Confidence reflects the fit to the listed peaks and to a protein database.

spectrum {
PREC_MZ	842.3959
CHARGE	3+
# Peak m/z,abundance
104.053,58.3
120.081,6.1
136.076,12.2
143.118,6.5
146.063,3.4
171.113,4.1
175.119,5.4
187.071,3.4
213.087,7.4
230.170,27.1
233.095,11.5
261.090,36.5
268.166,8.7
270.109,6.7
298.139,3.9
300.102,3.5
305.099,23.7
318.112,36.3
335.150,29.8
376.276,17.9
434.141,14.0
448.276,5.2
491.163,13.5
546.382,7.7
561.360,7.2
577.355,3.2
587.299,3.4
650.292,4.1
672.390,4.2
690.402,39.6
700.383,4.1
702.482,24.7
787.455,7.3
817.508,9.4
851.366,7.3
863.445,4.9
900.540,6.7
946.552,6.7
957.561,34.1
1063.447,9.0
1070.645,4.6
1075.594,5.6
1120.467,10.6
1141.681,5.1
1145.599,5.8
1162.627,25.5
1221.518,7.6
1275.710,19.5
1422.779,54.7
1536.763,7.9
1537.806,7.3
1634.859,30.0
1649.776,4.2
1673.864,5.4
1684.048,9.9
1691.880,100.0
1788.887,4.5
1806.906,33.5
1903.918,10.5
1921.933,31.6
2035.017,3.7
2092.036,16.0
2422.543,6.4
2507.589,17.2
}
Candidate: (+42.01)-MMEGLDDGPDFLSEEDRGLK(+229.16)
Probability: 0.99
Lower-ranked matches: none close
PTMs: acetylation on the N-terminus and a TMT 6/10/11-plex tag on K20 | Calculated monoisotopic mass: 2524.1664 Da | Share of listed intensity explained: 71% | Neutral mass: 2524.166 Da | Order not fixed by the main ion series: M1-M2, G18-L19
Fragment matches:
| m/z | ion |
|---|---|
| 104.053 | imm(M) |
| 120.081 | imm(F) |
| 143.118 | int(GL-CO) |
| 146.063 | a1 |
| 171.113 | int(GL) |
| 187.071 | int(EG) |
| 213.087 | int(PD) |
| 230.170 | whole tag |
| 233.095 | int(ME-CO) |
| 261.090 | int(ME) |
| 270.109 | int(DGP) |
| 300.102 | int(MEG-H2O) |
| 305.099 | b2 |
| 318.112 | int(MEG) |
| 376.276 | y1 |
| 434.141 | b3 |
| 491.163 | b4 |
| 546.382 | y3 |
| 702.482 | y4 |
| 817.508 | y5 |
| 946.552 | y6 |
| 1075.594 | y7 |
| 1145.599 | y8-NH3 |
| 1162.627 | y8 |
| 1275.710 | y9 |
| 1422.779 | y10 |
| 1537.806 | y11 |
| 1634.859 | y12 |
| 1673.864 | y13-H2O |
| 1691.880 | y13 |
| 1788.887 | y14-H2O |
| 1806.906 | y14 |
| 1903.918 | y15-H2O |
| 1921.933 | y15 |
| 2035.017 | y16 |
| 2092.036 | y17 |

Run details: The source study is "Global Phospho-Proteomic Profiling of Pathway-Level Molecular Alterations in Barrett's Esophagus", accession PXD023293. Sample: Homo sapiens. Recorded for this sample: material: esophageal biopsy; multiplexed: Barrett's esophagus, paired adjacent normal and non-Barrett's control biopsies. Digest: trypsin. Note that the instrument was Q Exactive HF-X. Charge deconvolution was applied to those fragments whose charge was readable.